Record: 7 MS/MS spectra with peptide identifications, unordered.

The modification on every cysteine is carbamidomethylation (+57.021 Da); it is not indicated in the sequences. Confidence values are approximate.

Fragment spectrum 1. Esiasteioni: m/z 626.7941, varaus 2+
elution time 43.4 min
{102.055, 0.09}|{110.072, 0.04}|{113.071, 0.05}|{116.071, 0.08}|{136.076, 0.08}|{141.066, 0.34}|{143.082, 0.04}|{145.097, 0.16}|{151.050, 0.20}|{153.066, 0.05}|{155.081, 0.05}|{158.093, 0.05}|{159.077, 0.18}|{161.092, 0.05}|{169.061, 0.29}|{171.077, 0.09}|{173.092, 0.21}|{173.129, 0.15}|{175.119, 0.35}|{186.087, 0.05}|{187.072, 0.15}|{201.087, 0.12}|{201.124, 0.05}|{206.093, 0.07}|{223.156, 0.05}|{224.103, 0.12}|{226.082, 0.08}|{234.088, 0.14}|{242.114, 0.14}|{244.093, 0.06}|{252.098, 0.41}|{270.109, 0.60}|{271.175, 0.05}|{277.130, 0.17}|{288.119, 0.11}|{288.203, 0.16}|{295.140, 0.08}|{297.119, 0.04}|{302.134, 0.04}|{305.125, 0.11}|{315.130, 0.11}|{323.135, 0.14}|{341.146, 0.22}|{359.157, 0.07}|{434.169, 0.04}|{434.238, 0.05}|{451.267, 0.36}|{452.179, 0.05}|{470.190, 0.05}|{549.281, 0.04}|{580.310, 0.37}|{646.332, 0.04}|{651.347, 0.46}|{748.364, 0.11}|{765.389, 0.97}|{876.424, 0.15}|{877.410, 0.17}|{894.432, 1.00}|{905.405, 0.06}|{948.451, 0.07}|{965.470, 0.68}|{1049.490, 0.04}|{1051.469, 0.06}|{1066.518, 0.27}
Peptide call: (ac)-GSTAENAEYLR
ID confidence: 99%
Precursor error: +0.4 ppm
Matched intensity: 74%
Organism: Homo sapiens
Order taken from the database: G1-S2
Ion assignments:
175.119 → y1 +R
288.203 → y2 +L
451.267 → y3 +Y
580.310 → y4 +E
651.347 → y5 +A
765.389 → y6 +N
894.432 → y7 +E
965.470 → y8 +A
1066.518 → y9 +T
187.072 → b2 +(ac)-GS
288.119 → b3 +T
359.157 → b4 +A
158.093 → y1-NH3
271.175 → y2-NH3
434.238 → y3-NH3
748.364 → y6-NH3
876.424 → y7-H2O
877.410 → y7-NH3
948.451 → y8-NH3
1049.490 → y9-NH3
169.061 → b2-H2O
270.109 → b3-H2O
341.146 → b4-H2O
470.190 → b5-H2O
159.077 → a2
145.097 → int TA-CO
155.081 → int TA-H2O
173.092 → int TA
186.087 → int NA
201.087 → int AE
226.082 → int EN-H2O
244.093 → int EN
297.119 → int AEN-H2O
302.134 → int TAE
315.130 → int AEN
102.055 → Imm-E
136.076 → Imm-Y

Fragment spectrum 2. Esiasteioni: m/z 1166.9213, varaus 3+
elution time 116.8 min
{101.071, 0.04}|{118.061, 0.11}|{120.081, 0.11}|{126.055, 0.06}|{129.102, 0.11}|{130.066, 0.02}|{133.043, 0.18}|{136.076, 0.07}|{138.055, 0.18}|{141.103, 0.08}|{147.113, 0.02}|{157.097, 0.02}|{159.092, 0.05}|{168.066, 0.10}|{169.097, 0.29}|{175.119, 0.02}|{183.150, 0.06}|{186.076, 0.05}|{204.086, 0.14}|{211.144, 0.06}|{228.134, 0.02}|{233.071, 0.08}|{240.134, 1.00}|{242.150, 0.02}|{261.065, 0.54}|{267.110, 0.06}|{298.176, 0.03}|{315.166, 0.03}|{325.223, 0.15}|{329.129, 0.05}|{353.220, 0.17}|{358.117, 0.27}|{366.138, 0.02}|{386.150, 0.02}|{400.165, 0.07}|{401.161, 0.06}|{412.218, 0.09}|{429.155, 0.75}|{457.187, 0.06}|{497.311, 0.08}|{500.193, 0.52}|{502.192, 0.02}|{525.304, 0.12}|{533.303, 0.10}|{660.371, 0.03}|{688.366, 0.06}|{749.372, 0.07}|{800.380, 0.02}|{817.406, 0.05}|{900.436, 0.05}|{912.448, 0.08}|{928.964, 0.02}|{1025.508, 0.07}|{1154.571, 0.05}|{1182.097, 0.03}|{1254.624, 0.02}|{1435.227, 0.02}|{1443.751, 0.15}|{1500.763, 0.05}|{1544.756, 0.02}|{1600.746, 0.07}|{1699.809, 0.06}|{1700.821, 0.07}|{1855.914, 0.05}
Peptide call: (carb)-GCPAALPLSNLYETLGVVGSTTTQLYTDRTEK
ID confidence: 90%
Precursor error: +2.1 ppm
Matched intensity: 76%
Organism: Homo sapiens
Order taken from the database: G1-C2, P7-L15, V17-T22, T23-Q24, T27-D28, R29-E31
Ion assignments:
147.113 → y1 +K
533.303 → y4 +RTE
749.372 → y6 +TD
912.448 → y7 +Y
1025.508 → y8 +L
1254.624 → y10 +TQ
1855.914 → y17
1443.751 → y26++
261.065 → b2 +(carb)-GC
358.117 → b3 +P
429.155 → b4 +A
500.193 → b5 +A
1700.821 → b16
129.102 → y1-H2O
130.066 → y2-NH3++
1435.227 → y26-NH3++
233.071 → a2
401.161 → a4
141.103 → int PA-CO
157.097 → int GV
169.097 → int PA
183.150 → int LP-CO
211.144 → int LP
228.134 → int NL
240.134 → int PAA
242.150 → int QL
298.176 → int PLS
315.166 → int LSN
329.129 → int CPA
353.220 → int PAAL
400.165 → int CPAA
412.218 → int PLSN
525.304 → int PLSNL
688.366 → int PLSNLY
101.071 → Imm-Q
133.043 → Imm-C(cam)
136.076 → Imm-Y

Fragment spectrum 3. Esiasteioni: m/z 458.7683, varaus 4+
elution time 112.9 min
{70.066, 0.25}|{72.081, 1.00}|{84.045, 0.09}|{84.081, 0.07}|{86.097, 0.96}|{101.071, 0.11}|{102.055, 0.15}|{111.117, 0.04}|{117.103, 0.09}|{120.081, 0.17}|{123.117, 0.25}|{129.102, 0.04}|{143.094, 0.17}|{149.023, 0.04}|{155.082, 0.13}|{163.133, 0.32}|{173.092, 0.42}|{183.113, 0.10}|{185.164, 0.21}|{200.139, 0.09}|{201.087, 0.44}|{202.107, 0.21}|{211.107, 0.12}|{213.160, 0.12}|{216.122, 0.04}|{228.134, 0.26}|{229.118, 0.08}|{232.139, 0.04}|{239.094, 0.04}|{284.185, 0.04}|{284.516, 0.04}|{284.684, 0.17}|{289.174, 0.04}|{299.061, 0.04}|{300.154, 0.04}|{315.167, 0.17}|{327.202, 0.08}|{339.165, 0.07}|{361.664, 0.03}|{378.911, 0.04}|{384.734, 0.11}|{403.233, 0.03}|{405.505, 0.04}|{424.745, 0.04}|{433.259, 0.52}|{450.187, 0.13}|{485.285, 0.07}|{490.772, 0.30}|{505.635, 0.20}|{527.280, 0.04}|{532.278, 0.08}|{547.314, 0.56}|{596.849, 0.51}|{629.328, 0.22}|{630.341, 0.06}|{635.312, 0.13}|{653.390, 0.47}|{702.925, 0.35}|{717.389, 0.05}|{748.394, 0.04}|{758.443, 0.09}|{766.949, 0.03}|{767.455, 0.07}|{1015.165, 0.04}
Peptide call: AEVQVLVLDGRGHLLGR
ID confidence: 99%
Precursor error: +0.7 ppm
Matched intensity: 65%
Organism: Homo sapiens
Order taken from the database: A1-E2, G10-L15, G16-R17
Ion assignments:
232.139 → y2 +GR
433.259 → y8++
289.174 → y8+++
490.772 → y9++ +D
547.314 → y10++ +L
596.849 → y11++ +V
653.390 → y12++ +L
702.925 → y13++ +V
766.949 → y14++ +Q
201.087 → b2 +AE
300.154 → b3 +V
527.280 → b5 +QV
424.745 → y8-NH3++
758.443 → y14-NH3++
173.092 → a2
185.164 → int VL-CO
200.139 → int VQ-CO
211.107 → int EV-H2O
213.160 → int VL
228.134 → int VQ
229.118 → int EV
327.202 → int VQV
72.081 → Imm-V
84.045 → Imm-E-H2O
86.097 → Imm-L/I
101.071 → Imm-Q
102.055 → Imm-E

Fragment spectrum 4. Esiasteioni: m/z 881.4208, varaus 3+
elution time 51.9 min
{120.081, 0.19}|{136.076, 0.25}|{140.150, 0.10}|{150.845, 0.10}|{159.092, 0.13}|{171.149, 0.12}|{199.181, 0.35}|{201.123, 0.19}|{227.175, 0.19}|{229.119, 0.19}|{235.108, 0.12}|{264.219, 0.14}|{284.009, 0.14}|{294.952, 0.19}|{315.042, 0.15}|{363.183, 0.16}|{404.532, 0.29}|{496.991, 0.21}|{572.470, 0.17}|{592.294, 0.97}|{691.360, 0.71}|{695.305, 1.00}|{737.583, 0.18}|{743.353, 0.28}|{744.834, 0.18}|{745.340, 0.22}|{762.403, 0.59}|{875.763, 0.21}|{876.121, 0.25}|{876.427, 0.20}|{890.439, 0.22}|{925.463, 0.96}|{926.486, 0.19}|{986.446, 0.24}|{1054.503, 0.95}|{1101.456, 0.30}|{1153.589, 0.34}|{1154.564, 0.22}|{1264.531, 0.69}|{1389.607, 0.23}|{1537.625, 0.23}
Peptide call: FDLVYHNENGAEVVEYAVTQESK at M+1
ID confidence: 90%
Matched intensity: 54%
Organism: Homo sapiens
Order taken from the database: F1-E12, T19-Q20, E21-K23
Ion assignments:
363.183 → y3 +ESK
592.294 → y5 +TQ
691.360 → y6 +V
762.403 → y7 +A
925.463 → y8 +Y
1054.503 → y9 +E
1389.607 → b12
695.305 → b12++
744.834 → b13++ +V
235.108 → a2
201.123 → int VT
229.119 → int DL
120.081 → Imm-F
136.076 → Imm-Y
745.340 → b13++ isotope

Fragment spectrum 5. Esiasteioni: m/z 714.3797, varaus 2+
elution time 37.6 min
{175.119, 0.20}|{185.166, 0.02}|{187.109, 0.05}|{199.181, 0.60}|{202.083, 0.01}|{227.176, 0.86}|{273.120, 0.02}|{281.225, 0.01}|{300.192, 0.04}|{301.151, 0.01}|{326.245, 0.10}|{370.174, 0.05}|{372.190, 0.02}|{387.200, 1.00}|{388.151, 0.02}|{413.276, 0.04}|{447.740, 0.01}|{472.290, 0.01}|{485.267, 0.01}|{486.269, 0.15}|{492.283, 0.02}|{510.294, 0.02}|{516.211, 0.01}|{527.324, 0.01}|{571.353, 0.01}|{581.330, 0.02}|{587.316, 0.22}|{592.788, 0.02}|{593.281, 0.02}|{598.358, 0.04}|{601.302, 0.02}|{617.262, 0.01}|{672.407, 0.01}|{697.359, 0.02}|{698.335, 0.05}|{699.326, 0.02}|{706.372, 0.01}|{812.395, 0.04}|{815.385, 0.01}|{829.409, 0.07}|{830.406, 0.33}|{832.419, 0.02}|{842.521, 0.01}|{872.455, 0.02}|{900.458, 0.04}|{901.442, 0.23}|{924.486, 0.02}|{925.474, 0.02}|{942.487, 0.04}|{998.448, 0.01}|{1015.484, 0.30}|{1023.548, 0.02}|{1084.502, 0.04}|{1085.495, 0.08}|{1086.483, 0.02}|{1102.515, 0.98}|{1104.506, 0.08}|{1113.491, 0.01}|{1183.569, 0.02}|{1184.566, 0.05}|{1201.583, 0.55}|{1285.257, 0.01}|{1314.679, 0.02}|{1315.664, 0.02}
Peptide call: LLVSNAN(deam)QTVPDR
ID confidence: 90%
Not ruled out: LLVSNANQ(deam)TVPDR, probability 10%
The peaks do not settle the modification site.
Precursor error: +2.3 ppm
Matched intensity: 92%
Organism: Homo sapiens
Order taken from the database: N7-Q8, P11-D12
Ion assignments for the leading candidate:
175.119 → y1 +R
387.200 → y3 +PD
486.269 → y4 +V
587.316 → y5 +T
830.406 → y7 +N(deam)Q
901.442 → y8 +A
1015.484 → y9 +N
1102.515 → y10 +S
1201.583 → y11 +V
601.302 → y11++
1314.679 → y12 +L
227.176 → b2 +LL
326.245 → b3 +V
413.276 → b4 +S
527.324 → b5 +N
598.358 → b6 +A
942.487 → b9 +N(deam)QT
273.120 → y2-NH3
370.174 → y3-NH3
697.359 → y6-H2O
812.395 → y7-H2O
998.448 → y9-NH3
1084.502 → y10-H2O
1085.495 → y10-NH3
1183.569 → y11-H2O
1184.566 → y11-NH3
592.788 → y11-NH3++
510.294 → b5-NH3
581.330 → b6-NH3
924.486 → b9-H2O
925.474 → b9-NH3
1023.548 → b10-H2O
199.181 → a2
187.109 → int VS
202.083 → int SN
300.192 → int LVS
301.151 → int VSN
372.190 → int VSNA

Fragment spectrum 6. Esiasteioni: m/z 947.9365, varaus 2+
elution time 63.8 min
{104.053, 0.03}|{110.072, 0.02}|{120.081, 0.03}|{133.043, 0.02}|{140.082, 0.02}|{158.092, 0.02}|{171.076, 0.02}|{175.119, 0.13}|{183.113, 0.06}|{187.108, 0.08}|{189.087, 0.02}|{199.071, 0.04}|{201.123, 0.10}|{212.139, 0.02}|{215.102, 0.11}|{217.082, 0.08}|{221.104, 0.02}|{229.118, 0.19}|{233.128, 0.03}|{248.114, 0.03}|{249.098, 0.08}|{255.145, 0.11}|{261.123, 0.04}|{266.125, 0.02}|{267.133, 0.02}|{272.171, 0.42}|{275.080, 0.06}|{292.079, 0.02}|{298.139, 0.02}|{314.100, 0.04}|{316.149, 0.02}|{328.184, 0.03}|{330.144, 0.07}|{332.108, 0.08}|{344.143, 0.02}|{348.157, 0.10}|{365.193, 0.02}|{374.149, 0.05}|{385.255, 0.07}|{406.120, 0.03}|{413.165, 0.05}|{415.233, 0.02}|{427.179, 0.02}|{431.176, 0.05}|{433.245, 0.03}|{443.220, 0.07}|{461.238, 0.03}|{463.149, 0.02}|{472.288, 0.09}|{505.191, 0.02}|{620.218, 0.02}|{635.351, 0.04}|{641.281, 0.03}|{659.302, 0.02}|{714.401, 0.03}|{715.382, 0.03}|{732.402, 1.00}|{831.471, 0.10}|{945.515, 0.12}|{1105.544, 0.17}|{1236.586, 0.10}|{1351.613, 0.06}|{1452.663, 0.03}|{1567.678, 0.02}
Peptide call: LDVDTDMCNVPYSIPR
ID confidence: 99%
Precursor error: -0.9 ppm
Matched intensity: 86%
Organism: Homo sapiens
Order taken from the database: L1-D2
Ion assignments:
175.119 → y1 +R
272.171 → y2 +P
385.255 → y3 +I
472.288 → y4 +S
635.351 → y5 +Y
732.402 → y6 +P
831.471 → y7 +V
945.515 → y8 +N
1105.544 → y9 +C
1236.586 → y10 +M
1351.613 → y11 +D
1452.663 → y12 +T
1567.678 → y13 +D
229.118 → b2 +LD
328.184 → b3 +V
158.092 → y1-NH3
255.145 → y2-NH3
715.382 → y6-NH3
641.281 → b6-H2O
201.123 → a2
187.108 → int DV-CO
189.087 → int DT-CO
199.071 → int DT-H2O
215.102 → int DV
217.082 → int DT
233.128 → int PY-CO
261.123 → int PY
275.080 → int CN
292.079 → int MC
298.139 → int VDT-H2O
314.100 → int DTD-H2O
316.149 → int VDT
330.144 → int PYS-H2O
332.108 → int DTD
348.157 → int PYS
374.149 → int CNV
406.120 → int MCN
431.176 → int DVDT
461.238 → int PYSI
463.149 → int DTDM
505.191 → int MCNV
104.053 → Imm-M
133.043 → Imm-C(cam)

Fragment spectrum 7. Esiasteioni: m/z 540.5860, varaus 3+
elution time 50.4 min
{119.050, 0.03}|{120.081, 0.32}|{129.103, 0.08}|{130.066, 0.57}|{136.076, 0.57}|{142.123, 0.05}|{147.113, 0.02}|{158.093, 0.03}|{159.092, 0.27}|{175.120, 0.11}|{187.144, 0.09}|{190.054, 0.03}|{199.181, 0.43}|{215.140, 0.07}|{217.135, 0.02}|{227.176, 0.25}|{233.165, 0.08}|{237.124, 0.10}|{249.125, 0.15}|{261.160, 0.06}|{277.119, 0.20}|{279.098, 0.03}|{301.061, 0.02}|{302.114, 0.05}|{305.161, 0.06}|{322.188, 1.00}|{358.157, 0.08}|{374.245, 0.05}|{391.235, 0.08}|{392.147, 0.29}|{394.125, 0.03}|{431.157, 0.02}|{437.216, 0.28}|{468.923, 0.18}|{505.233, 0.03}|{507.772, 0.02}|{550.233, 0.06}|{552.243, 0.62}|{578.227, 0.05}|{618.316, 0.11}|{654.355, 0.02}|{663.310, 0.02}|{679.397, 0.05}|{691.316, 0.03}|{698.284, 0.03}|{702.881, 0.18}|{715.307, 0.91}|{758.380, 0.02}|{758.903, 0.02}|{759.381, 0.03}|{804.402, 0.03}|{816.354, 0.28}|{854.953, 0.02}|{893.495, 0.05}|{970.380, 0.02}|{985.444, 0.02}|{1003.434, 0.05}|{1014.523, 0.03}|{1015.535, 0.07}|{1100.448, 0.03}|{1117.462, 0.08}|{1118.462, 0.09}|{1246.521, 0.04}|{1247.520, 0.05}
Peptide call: LLFEDWTYDDFR
ID confidence: 99%
Precursor error: +3.6 ppm
Matched intensity: 76%
Organism: Homo sapiens
Order taken from the database: none
Ion assignments:
175.120 → y1 +R
322.188 → y2 +F
437.216 → y3 +D
552.243 → y4 +D
715.307 → y5 +Y
358.157 → y5++
816.354 → y6 +T
1117.462 → y8 +DW
227.176 → b2 +LL
374.245 → b3 +F
618.316 → b5 +ED
804.402 → b6 +W
158.093 → y1-NH3
305.161 → y2-NH3
698.284 → y5-NH3
550.233 → y8-H2O++
199.181 → a2
233.165 → int LF-CO
249.125 → int FE-CO
261.160 → int LF
277.119 → int FE
279.098 → int YD
302.114 → int DW
392.147 → int FED
394.125 → int YDD
431.157 → int EDW
505.233 → int LFED
578.227 → int FEDW
120.081 → Imm-F
136.076 → Imm-Y
159.092 → Imm-W
1118.462 → y8 isotope

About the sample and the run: Organism of origin: Homo sapiens. The protease used was trypsin. The peptide ions were fragmented by HCD.